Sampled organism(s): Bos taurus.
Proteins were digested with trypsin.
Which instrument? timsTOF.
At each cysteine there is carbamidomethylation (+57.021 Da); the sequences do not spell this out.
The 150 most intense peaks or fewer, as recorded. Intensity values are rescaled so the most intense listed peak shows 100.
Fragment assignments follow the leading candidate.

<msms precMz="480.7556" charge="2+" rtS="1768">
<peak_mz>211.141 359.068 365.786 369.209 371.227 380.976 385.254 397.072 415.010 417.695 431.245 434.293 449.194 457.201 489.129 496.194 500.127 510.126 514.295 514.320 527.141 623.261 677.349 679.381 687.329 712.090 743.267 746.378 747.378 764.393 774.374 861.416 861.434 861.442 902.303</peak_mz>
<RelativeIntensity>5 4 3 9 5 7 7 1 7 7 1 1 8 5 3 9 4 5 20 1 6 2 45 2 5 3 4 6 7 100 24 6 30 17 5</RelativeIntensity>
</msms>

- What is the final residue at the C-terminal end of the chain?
  Arginine, written R.

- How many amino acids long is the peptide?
  8 residues in total.

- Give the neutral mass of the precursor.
  959.497 Da, the result of (m/z minus 1.00728) times 2.

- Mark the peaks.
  {"385.254": "y(3) +PLR", "514.295": "y(4) +E", "677.349": "y(5) +Y", "764.393": "y(6) +S", "861.442": "y(7) +P", "746.378": "y(6)-H2O", "211.141": "int(PL)", "687.329": "int(PSYEPL)"}

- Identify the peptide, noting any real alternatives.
  1. VPSYEPLR [99%]

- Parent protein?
  5'-nucleotidase (NT5E, Q05927), residues 481 to 488.